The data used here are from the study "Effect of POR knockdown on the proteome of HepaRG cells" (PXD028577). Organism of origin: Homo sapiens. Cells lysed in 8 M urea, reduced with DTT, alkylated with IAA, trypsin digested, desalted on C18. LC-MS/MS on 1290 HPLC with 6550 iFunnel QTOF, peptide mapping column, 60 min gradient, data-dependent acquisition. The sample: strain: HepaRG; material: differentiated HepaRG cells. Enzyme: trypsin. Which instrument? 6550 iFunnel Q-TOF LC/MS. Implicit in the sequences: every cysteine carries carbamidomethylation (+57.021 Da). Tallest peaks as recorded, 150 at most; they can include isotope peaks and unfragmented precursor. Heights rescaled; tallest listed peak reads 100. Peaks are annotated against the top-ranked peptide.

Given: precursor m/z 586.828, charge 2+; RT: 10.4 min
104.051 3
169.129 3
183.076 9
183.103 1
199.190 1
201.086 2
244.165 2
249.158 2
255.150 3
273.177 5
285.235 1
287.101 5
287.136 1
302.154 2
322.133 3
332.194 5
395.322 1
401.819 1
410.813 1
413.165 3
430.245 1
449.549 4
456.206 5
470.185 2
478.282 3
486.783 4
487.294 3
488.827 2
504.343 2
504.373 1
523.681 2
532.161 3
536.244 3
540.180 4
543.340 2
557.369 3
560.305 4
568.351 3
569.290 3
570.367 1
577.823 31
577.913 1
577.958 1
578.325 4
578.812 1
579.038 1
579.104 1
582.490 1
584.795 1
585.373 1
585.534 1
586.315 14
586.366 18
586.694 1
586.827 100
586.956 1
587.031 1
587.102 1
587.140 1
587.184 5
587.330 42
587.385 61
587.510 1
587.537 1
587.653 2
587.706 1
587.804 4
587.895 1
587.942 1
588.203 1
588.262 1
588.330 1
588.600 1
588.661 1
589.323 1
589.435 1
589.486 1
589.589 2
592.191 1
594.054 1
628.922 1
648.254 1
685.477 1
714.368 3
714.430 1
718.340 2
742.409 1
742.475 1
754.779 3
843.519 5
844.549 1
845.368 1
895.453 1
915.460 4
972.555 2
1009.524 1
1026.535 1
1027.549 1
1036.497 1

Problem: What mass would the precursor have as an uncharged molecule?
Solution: Result 1171.641 Da; calc: (m/z − 1.00728) × 2.

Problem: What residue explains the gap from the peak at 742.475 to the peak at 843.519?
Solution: Here the gap is 101.044, a match for threonine (T) with its residue mass of 101.048.

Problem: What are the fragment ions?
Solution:
parent^2: 586.827
parent-18^2: 577.823
b(2)-18: 183.076
y(8): 843.519
parent-18^2 iso1: 578.325
y(9)^2: 486.783
y(5): 557.369
y(9)-17^2: 478.282
b(4)-18: 413.165
b(5)-18: 470.185
y(9): 972.555
b(2): 201.086
y(7): 742.475
b(10): 1026.535
b(9)-18: 895.453
b(10)-17: 1009.524

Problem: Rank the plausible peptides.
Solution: {"EAETGKPVTLK": "99%"}

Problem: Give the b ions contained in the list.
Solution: b2 and b10.

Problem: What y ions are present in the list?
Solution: y5, y7, y8 and y9.